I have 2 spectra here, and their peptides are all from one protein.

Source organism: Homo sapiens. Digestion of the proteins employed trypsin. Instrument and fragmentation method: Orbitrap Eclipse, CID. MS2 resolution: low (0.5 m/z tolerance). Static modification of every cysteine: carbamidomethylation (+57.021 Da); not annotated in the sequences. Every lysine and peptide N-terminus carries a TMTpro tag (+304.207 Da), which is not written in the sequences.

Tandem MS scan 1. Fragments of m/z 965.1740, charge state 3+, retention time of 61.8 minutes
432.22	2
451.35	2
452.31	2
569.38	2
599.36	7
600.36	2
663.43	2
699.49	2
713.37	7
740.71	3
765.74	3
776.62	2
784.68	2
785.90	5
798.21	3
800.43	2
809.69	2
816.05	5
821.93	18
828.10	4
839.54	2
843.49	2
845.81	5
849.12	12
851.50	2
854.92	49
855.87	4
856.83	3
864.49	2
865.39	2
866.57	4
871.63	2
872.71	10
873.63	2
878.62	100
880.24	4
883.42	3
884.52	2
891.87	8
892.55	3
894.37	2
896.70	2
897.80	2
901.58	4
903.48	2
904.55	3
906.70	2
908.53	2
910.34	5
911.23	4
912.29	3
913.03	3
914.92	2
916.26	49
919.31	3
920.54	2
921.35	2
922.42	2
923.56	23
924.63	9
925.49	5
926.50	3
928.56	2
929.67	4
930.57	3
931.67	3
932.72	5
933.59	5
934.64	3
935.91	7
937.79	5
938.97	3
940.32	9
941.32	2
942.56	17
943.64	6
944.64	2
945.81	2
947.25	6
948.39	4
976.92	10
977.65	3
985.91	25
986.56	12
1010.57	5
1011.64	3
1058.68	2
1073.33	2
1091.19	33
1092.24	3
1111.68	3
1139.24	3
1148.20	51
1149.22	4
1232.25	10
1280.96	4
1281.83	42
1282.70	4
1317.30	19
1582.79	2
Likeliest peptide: EKEAAGGNDSSGATSPINPAVALE (prob. 0.99)
Marked peaks: 599.36 (y6); 713.37 (y7); 923.56 (y9); 1010.57 (y10); 1111.68 (y11); 866.57 (b2); 891.87 (b13++); 942.56 (b14++); 985.91 (b15++); 1091.19 (b17++); 1148.20 (b18++); 1232.25 (b20++); 1281.83 (b21++); 1317.30 (b22++); 976.92 (b15-H2O++); 600.36 (y6 isotope); 924.63 (y9 isotope); 1011.64 (y10 isotope)

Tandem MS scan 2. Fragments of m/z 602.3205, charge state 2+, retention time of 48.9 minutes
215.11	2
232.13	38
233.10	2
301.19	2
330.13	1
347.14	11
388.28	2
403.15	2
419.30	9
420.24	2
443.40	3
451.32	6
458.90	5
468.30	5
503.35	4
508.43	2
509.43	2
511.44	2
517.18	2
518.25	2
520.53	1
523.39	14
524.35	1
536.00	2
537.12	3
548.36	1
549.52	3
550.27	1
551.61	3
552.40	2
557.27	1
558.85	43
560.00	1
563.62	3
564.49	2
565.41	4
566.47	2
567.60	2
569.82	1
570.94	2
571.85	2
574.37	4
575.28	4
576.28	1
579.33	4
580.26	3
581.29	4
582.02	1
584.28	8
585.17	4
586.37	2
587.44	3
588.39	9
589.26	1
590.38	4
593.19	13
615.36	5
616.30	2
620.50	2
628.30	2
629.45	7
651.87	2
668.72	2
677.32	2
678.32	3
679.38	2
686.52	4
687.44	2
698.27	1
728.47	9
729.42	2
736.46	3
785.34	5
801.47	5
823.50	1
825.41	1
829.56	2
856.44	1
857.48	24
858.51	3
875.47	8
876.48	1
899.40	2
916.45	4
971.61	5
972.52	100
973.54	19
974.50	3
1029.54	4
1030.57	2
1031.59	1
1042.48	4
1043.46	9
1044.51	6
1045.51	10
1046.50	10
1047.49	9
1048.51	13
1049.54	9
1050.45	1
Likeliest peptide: YFIEDGR (prob. 0.95)
Marked peaks: 232.13 (y2); 347.14 (y3); 736.46 (y6); 468.30 (b1); 615.36 (b2); 728.47 (b3); 857.48 (b4); 972.52 (b5); 1029.54 (b6); 587.44 (a2); 593.19 (precursor-H2O++); 616.30 (b2 isotope); 729.42 (b3 isotope); 858.51 (b4 isotope); 973.54 (b5 isotope); 1030.57 (b6 isotope)

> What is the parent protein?
Neural cell adhesion molecule L1 (L1CAM, P32004).

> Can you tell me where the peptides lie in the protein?
YFIEDGR (569-575), EKEAAGGNDSSGATSPINPAVALE (1234-1257).

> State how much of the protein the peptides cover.
2% of the protein: 31 of 1257 residues.